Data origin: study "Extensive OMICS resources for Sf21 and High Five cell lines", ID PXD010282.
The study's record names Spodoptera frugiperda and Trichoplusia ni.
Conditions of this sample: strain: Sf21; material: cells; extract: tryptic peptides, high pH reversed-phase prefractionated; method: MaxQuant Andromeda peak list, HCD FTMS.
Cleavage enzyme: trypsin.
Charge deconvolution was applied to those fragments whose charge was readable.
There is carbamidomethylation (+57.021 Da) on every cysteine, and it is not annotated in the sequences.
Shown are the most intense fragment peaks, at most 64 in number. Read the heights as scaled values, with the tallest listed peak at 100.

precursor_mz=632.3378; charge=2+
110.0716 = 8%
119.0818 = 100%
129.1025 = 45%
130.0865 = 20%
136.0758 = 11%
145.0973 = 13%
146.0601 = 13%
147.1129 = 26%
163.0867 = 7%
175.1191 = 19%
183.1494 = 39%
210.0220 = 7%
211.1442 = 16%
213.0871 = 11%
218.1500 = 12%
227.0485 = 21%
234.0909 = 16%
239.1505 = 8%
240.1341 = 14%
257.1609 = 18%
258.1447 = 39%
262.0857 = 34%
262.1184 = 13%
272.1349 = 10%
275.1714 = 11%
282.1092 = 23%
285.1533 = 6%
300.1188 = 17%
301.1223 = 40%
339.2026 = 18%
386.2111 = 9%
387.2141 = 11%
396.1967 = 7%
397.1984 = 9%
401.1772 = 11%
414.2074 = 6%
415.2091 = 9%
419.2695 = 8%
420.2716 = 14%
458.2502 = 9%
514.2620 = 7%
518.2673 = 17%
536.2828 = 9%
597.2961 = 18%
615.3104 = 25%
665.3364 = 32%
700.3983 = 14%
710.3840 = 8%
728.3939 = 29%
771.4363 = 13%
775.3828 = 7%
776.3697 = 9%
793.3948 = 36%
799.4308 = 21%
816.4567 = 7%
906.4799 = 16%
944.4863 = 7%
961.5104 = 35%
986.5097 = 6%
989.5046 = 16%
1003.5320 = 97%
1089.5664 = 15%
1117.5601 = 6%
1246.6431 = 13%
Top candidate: RDEITLAW(+3.99)QK (90%)
Formula: C55H90N16O18
Error: -0.7 ppm
Neutral mass: 1262.661 Da
Peak labels:
129.1025  y1-H2O
130.0865  y1-NH3
147.1129  y1
257.1609  y2-H2O
258.1447  y2-NH3
272.1349  b2
275.1714  y2
401.1772  b3
514.2620  b4
536.2828  y4
597.2961  b5-H2O
615.3104  b5
700.3983  a6
710.3840  b6-H2O
728.3939  b6
771.4363  a7
799.4308  b7
961.5104  a8
989.5046  b8
1089.5664  y9-H2O
1117.5601  b9